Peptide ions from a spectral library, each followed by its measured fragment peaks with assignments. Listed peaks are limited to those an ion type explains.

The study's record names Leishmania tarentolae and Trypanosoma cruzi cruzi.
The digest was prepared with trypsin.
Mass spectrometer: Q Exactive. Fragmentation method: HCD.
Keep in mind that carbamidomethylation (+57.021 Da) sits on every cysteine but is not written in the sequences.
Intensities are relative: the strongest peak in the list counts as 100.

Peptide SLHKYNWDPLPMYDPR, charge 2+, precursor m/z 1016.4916
picco 175.119 int. 7 y1
picco 251.151 int. 1 int LH
picco 255.145 int. 2 y2-NH3
picco 266.161 int. 9 int HK
picco 272.172 int. 100 y2
picco 320.173 int. 5 b3-H2O
picco 338.182 int. 13 b3
picco 466.277 int. 8 b4
picco 507.191 int. 1 int PMYD
picco 611.329 int. 2 b5-H2O
picco 629.343 int. 7 b5
picco 743.380 int. 4 b6
picco 778.357 int. 5 y6
picco 929.472 int. 3 b7
picco 988.494 int. 17 y8
picco 1044.496 int. 9 b8
picco 1103.522 int. 2 y9
picco 1254.620 int. 2 b10
picco 1403.642 int. 3 y11
picco 1566.705 int. 4 y12
picco 1743.764 int. 2 b14-NH3
picco 1760.832 int. 7 b14
Est. probability: 0.99

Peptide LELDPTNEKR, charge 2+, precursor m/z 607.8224
picco 84.081 int. 2 immonium K-NH3
picco 86.097 int. 62 immonium L/I
picco 102.055 int. 6 immonium E
picco 175.119 int. 11 y1
picco 201.123 int. 3 int LD-CO
picco 215.139 int. 66 a2
picco 225.123 int. 3 b2-H2O
picco 229.118 int. 5 int LD
picco 243.134 int. 87 b2
picco 303.214 int. 10 y2
picco 340.149 int. 4 int ELD-H2O
picco 356.218 int. 5 b3
picco 358.160 int. 4 int ELD
picco 372.704 int. 13 y6++
picco 430.218 int. 3 y7++
picco 442.192 int. 2 int PTNE
picco 471.245 int. 7 b4
picco 486.758 int. 3 y8++
picco 546.299 int. 4 y4
picco 647.348 int. 6 y5
picco 727.374 int. 5 y6-NH3
picco 744.400 int. 100 y6
picco 859.427 int. 22 y7
picco 972.511 int. 25 y8
Est. probability: 0.99

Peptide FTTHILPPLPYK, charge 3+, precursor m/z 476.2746
picco 110.072 int. 26 immonium H
picco 120.081 int. 100 immonium F
picco 129.102 int. 20 y1-H2O
picco 130.086 int. 13 y1-NH3
picco 136.076 int. 12 immonium Y
picco 147.113 int. 21 y1
picco 233.129 int. 12 int PY-CO
picco 261.124 int. 15 int PY
picco 310.176 int. 14 y2
picco 407.228 int. 58 y3
picco 487.227 int. 27 b4
picco 600.310 int. 21 b5
picco 617.370 int. 20 y5
picco 713.393 int. 11 b6
picco 714.409 int. 36 y6
Est. probability: 0.99